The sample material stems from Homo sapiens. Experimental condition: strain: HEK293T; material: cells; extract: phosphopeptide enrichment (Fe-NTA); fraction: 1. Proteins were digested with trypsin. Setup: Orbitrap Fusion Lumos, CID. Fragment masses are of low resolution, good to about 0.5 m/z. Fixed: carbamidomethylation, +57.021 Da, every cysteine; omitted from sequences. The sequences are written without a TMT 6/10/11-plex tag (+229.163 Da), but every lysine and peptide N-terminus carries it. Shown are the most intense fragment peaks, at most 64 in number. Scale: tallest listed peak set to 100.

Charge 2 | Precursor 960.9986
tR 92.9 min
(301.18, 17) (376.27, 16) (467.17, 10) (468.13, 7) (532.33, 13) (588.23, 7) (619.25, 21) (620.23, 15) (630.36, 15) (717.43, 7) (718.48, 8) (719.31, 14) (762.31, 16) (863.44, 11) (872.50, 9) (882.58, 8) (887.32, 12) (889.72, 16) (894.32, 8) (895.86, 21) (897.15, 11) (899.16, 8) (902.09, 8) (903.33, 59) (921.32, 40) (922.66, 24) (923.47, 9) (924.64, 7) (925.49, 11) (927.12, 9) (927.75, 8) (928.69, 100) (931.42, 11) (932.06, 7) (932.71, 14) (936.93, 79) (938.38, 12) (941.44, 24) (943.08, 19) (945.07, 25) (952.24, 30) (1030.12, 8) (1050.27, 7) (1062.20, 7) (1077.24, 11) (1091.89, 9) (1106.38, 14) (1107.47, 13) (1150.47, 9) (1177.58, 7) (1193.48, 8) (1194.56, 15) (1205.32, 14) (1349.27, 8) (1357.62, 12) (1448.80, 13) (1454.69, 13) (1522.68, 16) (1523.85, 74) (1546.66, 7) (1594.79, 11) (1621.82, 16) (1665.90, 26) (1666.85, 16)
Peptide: APS(ph)YSGLSMVSGVK [0.70]; or APSYS(ph)GLSMVSGVK [0.25]
Protein match: Spastin (SPAST, Q9UBP0)
Annotation for the first candidate: {"y7": 936.93, "y12": 1523.85, "precursor-H2O²⁺": 952.24, "y4": 619.25, "b1": 301.18, "y12²⁺ or y13-H3PO4²⁺": 762.31, "y13-H3PO4": 1522.68, "y1": 376.27, "b4-H3PO4": 630.36, "y3": 532.33, "b7-H3PO4": 887.32, "b3-H3PO4": 467.17, "b6": 872.50, "y5": 718.48, "y10": 1193.48, "b5-H3PO4": 717.43, "y10-H2O²⁺": 588.23}